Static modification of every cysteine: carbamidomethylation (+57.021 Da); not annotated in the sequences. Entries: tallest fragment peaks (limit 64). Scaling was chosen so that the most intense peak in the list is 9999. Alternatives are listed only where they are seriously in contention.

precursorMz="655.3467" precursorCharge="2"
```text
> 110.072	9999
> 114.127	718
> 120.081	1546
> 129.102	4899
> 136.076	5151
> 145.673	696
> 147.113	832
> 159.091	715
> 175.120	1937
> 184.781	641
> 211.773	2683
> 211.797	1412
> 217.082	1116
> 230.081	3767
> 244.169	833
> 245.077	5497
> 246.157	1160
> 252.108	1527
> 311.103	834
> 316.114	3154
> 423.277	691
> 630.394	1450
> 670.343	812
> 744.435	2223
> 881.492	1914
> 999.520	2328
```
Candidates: {"DEAIHNLGTIAR": "99%"}
Mods: none; Error: +0.2 ppm; Explained intensity: 51%; Bond coverage: 7 of 11; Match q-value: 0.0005; Observed mass: 1308.679 Da; Order taken from the database: D1-E2, L7-I10
What each peak is: 175.120 is y_1+, 246.157 is y_2+, 630.394 is y_6+, 744.435 is y_7+, 881.492 is y_8+, 245.077 is b_2+, 316.114 is b_3+, 217.082 is a_2+, 252.108 is internal HN, 110.072 is H immonium

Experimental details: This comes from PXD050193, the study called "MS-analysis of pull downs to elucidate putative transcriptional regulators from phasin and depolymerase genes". Species of origin: Cupriavidus necator H16. Conditions of this sample: strain: Re2058/pCB113 (derived from H16); material: promoter pull-down eluate from crude protein extract; medium: mineral salts medium with canola oil and urea; treatment: promoter DNA pull-down. Proteolysis: trypsin. Instrument | Q Exactive HF. Fragment m/z values are singly charged equivalents where a charge could be assigned, and as recorded otherwise.